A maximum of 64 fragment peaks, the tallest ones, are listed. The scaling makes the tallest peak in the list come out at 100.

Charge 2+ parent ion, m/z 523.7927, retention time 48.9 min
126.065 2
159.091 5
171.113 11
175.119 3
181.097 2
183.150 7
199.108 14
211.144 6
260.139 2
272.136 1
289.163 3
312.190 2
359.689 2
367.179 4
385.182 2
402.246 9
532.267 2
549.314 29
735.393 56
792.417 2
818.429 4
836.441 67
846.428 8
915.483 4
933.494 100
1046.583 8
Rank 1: IPTWFLNR (firm)
Formula: C51H75N13O11; Precursor mass error: -0.1 ppm; Share of listed intensity explained: 94%; Order taken from the database: none
Assigned peaks:
ion	m/z
imm W	159.091
internal PT-CO	171.113
y1	175.119
internal PT-H2O	181.097
a2	183.150
internal PT	199.108
b2	211.144
y2-NH3	272.136
y2	289.163
b3	312.190
y5-NH3^2+	359.689
y3	402.246
y4	549.314
y5	735.393
y6-H2O	818.429
y6	836.441
y7-H2O	915.483
y7	933.494
p	1046.583

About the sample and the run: Proteins were cut into peptides with trypsin.